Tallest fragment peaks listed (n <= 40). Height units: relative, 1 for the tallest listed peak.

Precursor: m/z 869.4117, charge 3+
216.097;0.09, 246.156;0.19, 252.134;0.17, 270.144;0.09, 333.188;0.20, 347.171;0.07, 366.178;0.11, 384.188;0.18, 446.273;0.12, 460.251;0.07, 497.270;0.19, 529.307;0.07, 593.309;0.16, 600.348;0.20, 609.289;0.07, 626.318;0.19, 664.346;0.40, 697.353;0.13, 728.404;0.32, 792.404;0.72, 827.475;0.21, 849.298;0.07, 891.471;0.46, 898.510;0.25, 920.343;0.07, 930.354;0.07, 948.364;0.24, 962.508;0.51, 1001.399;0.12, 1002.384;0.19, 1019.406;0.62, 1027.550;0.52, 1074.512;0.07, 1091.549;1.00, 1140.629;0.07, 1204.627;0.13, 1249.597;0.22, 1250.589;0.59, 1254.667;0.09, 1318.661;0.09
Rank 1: AVDNM[Oxidation]DASGAAPATNIEAVQAM[Oxidation]LSAR, 99%
Chemical formula: C105H176N32O41S2
Monoisotopic mass: 2605.2112 Da
Share of listed intensity explained: 84%
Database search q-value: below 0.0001
Source protein: Uncharacterized protein (SMACR_07382, A0A8S8ZNN9)
Organism: Sordaria macrospora
Measured neutral mass: 2605.213 Da
What each peak is:
  216.097 TN internal
  246.156 y2
  252.134 PAT-H2O internal
  270.144 PAT internal
  333.188 y3
  384.188 PATN internal
  446.273 y4
  497.270 PATNI internal
  529.307 y5-CH4SO
  593.309 y5
  600.348 y6-CH4SO
  626.318 PATNIE internal
  664.346 y6
  728.404 y7-CH4SO
  792.404 y7
  827.475 y8-CH4SO
  891.471 y8
  898.510 y9-CH4SO
  930.354 b10-H2O
  948.364 b10
  962.508 y9
  1001.399 b11-H2O
  1002.384 b11-NH3
  1019.406 b11
  1027.550 y10-CH4SO
  1074.512 y10-NH3
  1091.549 y10
  1140.629 y11-CH4SO
  1204.627 y11
  1318.661 y12

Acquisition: Sample: Sordaria macrospora. Recorded for this sample: strain: R19027 (wild type); genotype: wild type; genome: PRJNA391581; material: mycelium; time: 7 days; medium: BMM liquid medium; method: trypsin digestion, pH 8. Protein cleavage by trypsin.